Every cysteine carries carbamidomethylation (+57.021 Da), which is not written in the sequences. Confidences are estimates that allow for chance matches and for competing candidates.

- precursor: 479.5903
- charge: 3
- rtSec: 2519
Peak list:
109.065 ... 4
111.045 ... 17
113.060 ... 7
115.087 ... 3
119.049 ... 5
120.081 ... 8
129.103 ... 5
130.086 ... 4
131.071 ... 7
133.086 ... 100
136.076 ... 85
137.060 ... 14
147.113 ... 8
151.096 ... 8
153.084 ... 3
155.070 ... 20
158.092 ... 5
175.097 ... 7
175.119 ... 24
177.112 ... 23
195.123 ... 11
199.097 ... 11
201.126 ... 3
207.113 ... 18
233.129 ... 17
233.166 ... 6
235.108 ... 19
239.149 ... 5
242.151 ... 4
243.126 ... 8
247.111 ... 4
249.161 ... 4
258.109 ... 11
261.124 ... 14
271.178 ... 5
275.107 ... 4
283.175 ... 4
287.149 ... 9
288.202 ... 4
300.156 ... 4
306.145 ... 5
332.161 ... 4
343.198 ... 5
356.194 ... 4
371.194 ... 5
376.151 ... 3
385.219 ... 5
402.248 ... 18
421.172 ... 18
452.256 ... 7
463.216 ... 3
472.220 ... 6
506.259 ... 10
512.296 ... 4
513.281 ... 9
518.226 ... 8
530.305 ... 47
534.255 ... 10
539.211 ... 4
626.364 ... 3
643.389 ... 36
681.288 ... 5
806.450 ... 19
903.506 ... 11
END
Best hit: YAADIPYLQNLR
How sure: very high
Molecular formula: C66H101N17O19 | Calculated mass: 1435.7460 Da | Bonds covered: 10 of 11 | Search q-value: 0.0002 | Protein: Apolipoprotein B-100 isoform X1 (apobb.1, A0A1S3M8X5) | Location: 1209-1220 | Order not shown by the fragments: Y1-A2
Fragment annotation: 136.076: immonium Y; 530.305: y4; 643.389: y5; 175.119: y1; 806.450: y6; 235.108: b2; 421.172: b4; 402.248: y3; 207.113: a2; 233.129: PY-28 internal; 261.124: PY internal; 903.506: y7; 258.109: AAD internal; 506.259: a5; 534.255: b5; 513.281: y4-17; 452.256: y7(2+); 385.219: y3-17; 158.092: y1-17; 371.194: AADI internal; 306.145: b3; 271.178: y2-17; 242.151: LQ internal; 356.194: LQN internal; 288.202: y2; 512.296: y4-18; 300.156: ADI internal; 626.364: y5-17

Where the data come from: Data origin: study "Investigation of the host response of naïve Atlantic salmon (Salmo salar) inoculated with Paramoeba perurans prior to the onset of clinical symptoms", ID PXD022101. The sample under study is from Salmo salar. Sample conditions: material: blood serum. Protease for the digest: trypsin. The instrument was Q Exactive, and the fragmentation method was HCD.